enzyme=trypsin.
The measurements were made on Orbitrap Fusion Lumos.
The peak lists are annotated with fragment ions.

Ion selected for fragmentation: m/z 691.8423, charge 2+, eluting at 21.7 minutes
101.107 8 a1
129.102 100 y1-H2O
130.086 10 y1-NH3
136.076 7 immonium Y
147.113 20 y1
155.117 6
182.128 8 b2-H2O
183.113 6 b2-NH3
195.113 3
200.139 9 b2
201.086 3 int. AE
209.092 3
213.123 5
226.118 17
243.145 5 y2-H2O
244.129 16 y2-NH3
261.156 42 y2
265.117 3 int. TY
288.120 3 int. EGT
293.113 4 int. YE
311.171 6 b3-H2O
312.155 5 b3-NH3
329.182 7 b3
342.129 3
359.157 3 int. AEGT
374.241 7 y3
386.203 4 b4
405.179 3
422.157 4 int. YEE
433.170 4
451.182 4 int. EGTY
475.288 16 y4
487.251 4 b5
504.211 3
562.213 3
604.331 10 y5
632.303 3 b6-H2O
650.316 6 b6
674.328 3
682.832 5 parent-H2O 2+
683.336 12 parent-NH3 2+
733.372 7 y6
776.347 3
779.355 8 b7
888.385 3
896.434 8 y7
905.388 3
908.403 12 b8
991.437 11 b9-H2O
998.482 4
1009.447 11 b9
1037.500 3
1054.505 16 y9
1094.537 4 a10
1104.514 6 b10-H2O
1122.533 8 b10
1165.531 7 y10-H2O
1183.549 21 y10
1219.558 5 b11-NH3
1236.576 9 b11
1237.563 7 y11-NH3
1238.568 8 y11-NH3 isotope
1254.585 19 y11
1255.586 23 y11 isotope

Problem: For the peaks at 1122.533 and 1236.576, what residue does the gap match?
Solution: The residue mass of asparagine (N) is 114.043, which matches the gap of 114.043.

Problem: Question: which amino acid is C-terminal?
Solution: It is lysine (K).

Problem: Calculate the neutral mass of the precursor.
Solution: In daltons, 1381.670, from (m/z − 1.00728) × 2.

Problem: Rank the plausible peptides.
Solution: KAEGTYEETLNK
Posterior probability: 99%

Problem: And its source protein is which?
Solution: Ancillary SecYEG translocon subunit/Cell division coordinator CpoB TPR domain-containing protein (CTI18_12565, A0A2A6EKK3), residues 5 to 16 (other genes whose proteins hold it: 8).

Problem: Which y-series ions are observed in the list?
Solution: y1, y2, y3, y4, y5, y6, y7, y9, y10 and y11.